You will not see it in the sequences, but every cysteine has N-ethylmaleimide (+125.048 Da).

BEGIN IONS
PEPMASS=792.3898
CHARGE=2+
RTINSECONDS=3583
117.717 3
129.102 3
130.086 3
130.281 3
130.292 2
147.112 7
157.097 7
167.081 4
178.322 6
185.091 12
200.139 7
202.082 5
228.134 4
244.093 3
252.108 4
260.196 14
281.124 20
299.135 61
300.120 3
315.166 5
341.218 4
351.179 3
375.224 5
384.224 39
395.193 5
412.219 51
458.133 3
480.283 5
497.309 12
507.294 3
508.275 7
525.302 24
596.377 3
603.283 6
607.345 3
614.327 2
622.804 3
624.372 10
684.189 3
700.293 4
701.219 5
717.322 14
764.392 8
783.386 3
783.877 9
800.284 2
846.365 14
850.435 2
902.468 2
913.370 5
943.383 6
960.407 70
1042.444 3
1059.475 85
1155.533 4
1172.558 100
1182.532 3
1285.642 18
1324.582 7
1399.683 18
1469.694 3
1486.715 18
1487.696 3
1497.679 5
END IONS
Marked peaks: 129.102 -> y1-H2O, 130.086 -> y1-NH3, 147.112 -> y1, 157.097 -> a2, 167.081 -> b2-H2O, 185.091 -> b2, 200.139 -> int(NI-CO), 202.082 -> int(SN), 228.134 -> int(NI), 244.093 -> int(NE), 260.196 -> y2, 281.124 -> b3-H2O, 299.135 -> b3, 315.166 -> int(SNI), 341.218 -> int(NIL), 375.224 -> y3, 384.224 -> a4, 395.193 -> b4-NH3, 412.219 -> b4, 458.133 -> int(NCD), 497.309 -> a5, 507.294 -> b5-H2O, 508.275 -> b5-NH3, 525.302 -> b5, 596.377 -> a6, 603.283 -> y4, 607.345 -> b6-NH3, 624.372 -> b6, 700.293 -> y5-NH3, 717.322 -> y5, 783.386 -> precursor-H2O++, 783.877 -> precursor-NH3++, 846.365 -> y6, 850.435 -> b8-NH3, 943.383 -> y7-NH3, 960.407 -> y7, 1042.444 -> y8-NH3, 1059.475 -> y8, 1155.533 -> y9-NH3, 1172.558 -> y9, 1285.642 -> y10, 1324.582 -> b11, 1399.683 -> y11, 1469.694 -> y12-NH3, 1486.715 -> y12
Shortlist:
1) PSNILVNENCDLK (high, 99%)
Mods: only the fixed ones | Chemical formula: C67H110N18O24S | Precursor error: -0.7 ppm | Backbone bonds with an ion: 12 of 12 | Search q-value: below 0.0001

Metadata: Organisms in this study: Yarrowia lipolytica and Rhodotorula toruloides. Sample details: strain: IFO0880; material: cells; method: label-free data-dependent acquisition, Orbitrap Fusion Lumos. Enzyme used for proteolysis: trypsin. Acquired with HCD fragmentation.